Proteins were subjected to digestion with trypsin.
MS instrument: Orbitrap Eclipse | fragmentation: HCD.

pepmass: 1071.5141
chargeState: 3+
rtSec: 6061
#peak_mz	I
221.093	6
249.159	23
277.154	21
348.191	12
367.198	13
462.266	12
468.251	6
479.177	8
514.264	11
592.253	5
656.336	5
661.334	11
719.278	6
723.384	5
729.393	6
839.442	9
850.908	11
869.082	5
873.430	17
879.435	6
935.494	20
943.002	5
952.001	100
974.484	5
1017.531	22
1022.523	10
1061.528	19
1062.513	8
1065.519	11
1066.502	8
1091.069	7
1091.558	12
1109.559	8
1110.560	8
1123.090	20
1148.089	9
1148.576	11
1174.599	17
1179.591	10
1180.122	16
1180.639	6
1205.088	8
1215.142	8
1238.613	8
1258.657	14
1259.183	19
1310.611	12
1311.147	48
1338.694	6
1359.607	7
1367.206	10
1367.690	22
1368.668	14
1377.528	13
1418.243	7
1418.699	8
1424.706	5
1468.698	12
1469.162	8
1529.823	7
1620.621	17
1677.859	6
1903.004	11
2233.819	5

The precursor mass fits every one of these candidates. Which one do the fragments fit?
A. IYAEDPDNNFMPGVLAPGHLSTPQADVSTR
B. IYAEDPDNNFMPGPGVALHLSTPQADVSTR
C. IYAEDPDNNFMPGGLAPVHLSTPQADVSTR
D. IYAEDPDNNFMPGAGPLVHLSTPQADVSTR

D, that is, IYAEDPDNNFMPGAGPLVHLSTPQADVSTR.

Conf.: firm, 99%
Ions assigned: [(249.16, "a2"), (277.15, "b2"), (348.19, "b3"), (462.27, "y4"), (479.18, "int YAED"), (592.25, "b5"), (656.34, "y12^2"), (719.28, "int PDNNFM"), (839.44, "y16^2"), (873.43, "y8"), (943.00, "y19-H2O^2"), (952.00, "y19^2"), (974.48, "y9"), (1017.53, "y20^2"), (1061.53, "y10"), (1065.52, "precursor-H2O^3"), (1091.07, "y21^2"), (1148.09, "y22^2"), (1174.60, "y11"), (1205.09, "y23^2"), (1311.15, "y25^2"), (1368.67, "y26^2"), (1468.70, "y28^2"), (1469.16, "b28^2"), (1677.86, "y16"), (1903.00, "y19")]